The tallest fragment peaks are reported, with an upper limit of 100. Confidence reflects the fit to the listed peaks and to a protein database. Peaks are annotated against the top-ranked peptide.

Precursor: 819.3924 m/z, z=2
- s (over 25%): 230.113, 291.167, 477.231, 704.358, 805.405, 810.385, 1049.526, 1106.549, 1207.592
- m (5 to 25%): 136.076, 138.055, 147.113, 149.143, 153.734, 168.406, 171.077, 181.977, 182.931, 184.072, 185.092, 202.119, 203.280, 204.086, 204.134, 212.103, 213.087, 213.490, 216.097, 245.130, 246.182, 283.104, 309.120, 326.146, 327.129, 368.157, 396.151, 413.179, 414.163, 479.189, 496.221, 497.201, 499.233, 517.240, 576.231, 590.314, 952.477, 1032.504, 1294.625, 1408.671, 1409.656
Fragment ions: 147.113 -> y1 +K, 204.134 -> y2 +G, 291.167 -> y3 +S, 477.231 -> y5 +GE, 590.314 -> y6 +I, 704.358 -> y7 +N, 805.405 -> y8 +T, 952.477 -> y9 +F, 1049.526 -> y10 +P, 1106.549 -> y11 +G, 1207.592 -> y12 +T, 1294.625 -> y13 +S, 1408.671 -> y14 +N, 230.113 -> b2 +QT, 1032.504 -> y10-NH3, 212.103 -> b2-H2O, 213.087 -> b2-NH3, 326.146 -> b3-H2O, 327.129 -> b3-NH3, 413.179 -> b4-H2O, 414.163 -> b4-NH3, 202.119 -> a2, 810.385 -> precursor-H2O++, 216.097 -> internal-TN, 245.130 -> internal-PF
Sequences that fit:
1. QTNSTGPFTNIGESGK (99%)
Calculated mass: 1636.7693 Da
Protein match: Uncharacterized protein (Fjoh_2051, A5FI91)
Protein positions: 342-357
Measured neutral mass: 1636.770 Da
Order not fixed by the main ion series: Q1-T2, G12-E13

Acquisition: Biological source: Flavobacterium johnsoniae UW101. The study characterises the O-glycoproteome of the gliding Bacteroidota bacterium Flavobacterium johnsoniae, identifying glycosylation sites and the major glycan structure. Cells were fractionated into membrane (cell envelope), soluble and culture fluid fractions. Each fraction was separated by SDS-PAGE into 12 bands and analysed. The digesting enzyme was trypsin. For these measurements the instrument was Orbitrap Fusion Lumos.